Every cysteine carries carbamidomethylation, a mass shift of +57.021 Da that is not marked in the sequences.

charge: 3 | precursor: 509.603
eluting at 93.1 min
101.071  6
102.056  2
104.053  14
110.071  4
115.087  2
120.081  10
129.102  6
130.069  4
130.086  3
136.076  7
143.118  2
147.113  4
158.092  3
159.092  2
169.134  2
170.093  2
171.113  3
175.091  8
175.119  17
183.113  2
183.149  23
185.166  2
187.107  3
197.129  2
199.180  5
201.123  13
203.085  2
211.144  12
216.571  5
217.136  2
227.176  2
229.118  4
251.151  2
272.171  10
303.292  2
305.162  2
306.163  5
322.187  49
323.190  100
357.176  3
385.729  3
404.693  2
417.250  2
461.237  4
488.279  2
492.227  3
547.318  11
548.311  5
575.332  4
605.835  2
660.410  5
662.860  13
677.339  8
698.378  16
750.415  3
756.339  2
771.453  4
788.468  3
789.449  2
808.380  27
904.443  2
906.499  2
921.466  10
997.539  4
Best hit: MANGRPEPVITWR [99%]
Calculated monoisotopic mass: 1525.7824 Da
Intensity explained: 19%
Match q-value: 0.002
Neutral mass: 1525.787 Da
Termini: one end was not made by the enzyme
Annotation:
mz,ion
175.119,y1
575.332,y4
771.453,y6
997.539,y8
605.835,y10++
662.860,y11++
698.378,y12++
203.085,b2
756.339,b7
158.092,y1-NH3
175.091,a2
102.056,immonium E
104.053,immonium M
159.092,immonium W

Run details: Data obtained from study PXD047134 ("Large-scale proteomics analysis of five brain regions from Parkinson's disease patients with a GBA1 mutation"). Species sampled: Homo sapiens. Conditions of this sample: material: brain tissue; clinical group: idiopathic Parkinson's disease. The protease here was trypsin. The measurements used Q Exactive HF as the mass spectrometer and HCD for fragmentation.